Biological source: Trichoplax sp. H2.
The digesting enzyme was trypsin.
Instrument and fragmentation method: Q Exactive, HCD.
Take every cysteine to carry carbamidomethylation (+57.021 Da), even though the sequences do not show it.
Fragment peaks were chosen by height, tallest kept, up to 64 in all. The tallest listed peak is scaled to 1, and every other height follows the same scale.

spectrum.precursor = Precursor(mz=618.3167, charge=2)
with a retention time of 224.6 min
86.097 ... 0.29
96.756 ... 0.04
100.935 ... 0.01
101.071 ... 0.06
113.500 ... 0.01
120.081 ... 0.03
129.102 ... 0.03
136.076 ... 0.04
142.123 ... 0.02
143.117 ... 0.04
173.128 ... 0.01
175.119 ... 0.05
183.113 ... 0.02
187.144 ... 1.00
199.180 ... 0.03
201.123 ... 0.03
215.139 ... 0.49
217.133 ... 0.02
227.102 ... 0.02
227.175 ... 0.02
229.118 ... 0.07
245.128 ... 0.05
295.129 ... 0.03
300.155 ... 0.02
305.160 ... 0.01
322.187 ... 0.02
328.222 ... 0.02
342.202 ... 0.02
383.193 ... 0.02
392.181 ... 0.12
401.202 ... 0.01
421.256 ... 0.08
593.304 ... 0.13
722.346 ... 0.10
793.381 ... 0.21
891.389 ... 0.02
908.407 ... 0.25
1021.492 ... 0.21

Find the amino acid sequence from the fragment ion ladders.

Taking the precursor at m/z 618.3167 with its charge of 2+, we get a neutral mass of 1234.619 Da.

Series: y; read from: C-terminus; start: water plus a proton (19.018):
y1 175.119: +156.101 = R
y2 322.187: +147.068 = F
y3 421.256: +99.069 = V
y5 593.304: +172.048 = perhaps D + G (order unknown)
y6 722.346: +129.042 = E
y7 793.381: +71.035 = A
y8 908.407: +115.026 = D
y9 1021.492: +113.085 = L/I
Beyond the last y ion, up to the whole peptide (MH+): 214.13 = perhaps L/I + T (order unknown)

From a start of one proton (1.007), the b ions read from the N-terminal end:
b2 215.139: +214.132 = perhaps L/I + T (order unknown)
b3 328.222: +113.083 = L/I

Sequence with mass gaps: <214.132>LDAE<172.048>VFR. L stands for leucine or isoleucine, which have the same mass.

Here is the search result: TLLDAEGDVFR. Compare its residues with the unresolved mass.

214.132 = TL (calculated 214.132)
172.048 = GD (calculated 172.048)
Calculated mass 1234.619 Da; observed 1234.619 Da.

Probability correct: 99%
Peak labels:
86.097  L/I immonium
120.081  F immonium
175.119  y1+
187.144  a2+
199.180  int. LL-CO
201.123  int. LD-CO
215.139  b2+
227.175  int. LL
229.118  int. LD
300.155  int. LDA
305.160  y2-NH3+
322.187  y2+
328.222  b3+
342.202  int. LLD
421.256  y3+
593.304  y5+
722.346  y6+
793.381  y7+
891.389  y8-NH3+
908.407  y8+
1021.492  y9+